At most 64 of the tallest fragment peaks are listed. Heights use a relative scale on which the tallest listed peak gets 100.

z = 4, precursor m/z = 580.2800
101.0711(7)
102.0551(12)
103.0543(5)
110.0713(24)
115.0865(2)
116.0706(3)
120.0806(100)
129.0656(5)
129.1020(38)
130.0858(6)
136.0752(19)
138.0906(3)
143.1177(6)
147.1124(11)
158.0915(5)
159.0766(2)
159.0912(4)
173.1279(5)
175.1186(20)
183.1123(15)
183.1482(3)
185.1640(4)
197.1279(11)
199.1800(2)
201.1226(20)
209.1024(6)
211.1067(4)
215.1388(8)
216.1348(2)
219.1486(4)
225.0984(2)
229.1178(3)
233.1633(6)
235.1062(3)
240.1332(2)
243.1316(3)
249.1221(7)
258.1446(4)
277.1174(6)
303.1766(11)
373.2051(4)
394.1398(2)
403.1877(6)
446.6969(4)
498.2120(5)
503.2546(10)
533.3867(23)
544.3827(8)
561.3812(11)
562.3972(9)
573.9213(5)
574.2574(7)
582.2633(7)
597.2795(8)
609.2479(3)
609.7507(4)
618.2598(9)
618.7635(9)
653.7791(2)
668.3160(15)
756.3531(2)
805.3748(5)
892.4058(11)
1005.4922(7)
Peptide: EVFESSKMDFILSHAVYC(cam)R
Probability correct: 99%
Modifications: carbamidomethylation on C18; Molecular formula: C103H156N26O31S2; Error: +1.6 ppm; Intensity explained: 50%; Measured neutral mass: 2317.091 Da
Peak labels: y1+ = 175.1186 | y3+ = 498.2120 | y4+ = 597.2795 | y5+ = 668.3160 | y6+ = 805.3748 | y6++ = 403.1877 | y7+ = 892.4058 | y8+ = 1005.4922 | y12++ = 756.3531 | b2+ = 229.1178 | y1-NH3+ = 158.0915 | b2-H2O+ = 211.1067 | a1+ = 102.0551 | a2+ = 201.1226 | int HA = 209.1024 | int SK = 216.1348 | int SH = 225.0984 | int FE-CO = 249.1221 | int FE = 277.1174 | int MDF = 394.1398 | imm H = 110.0713 | imm F = 120.0806 | imm Y = 136.0752

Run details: The material is from Homo sapiens. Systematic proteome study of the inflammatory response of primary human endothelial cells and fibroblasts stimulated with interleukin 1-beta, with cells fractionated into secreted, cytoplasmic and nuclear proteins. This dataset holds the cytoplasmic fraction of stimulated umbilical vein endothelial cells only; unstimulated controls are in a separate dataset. Sample conditions: strain: HUVEC (primary human umbilical vein endothelial cells); material: endothelial cells; treatment: interleukin 1-beta; extract: cytoplasmic fraction; method: Q Exactive, data-dependent acquisition, label-free. The peptides result from digestion with trypsin. The data were collected using HCD fragmentation.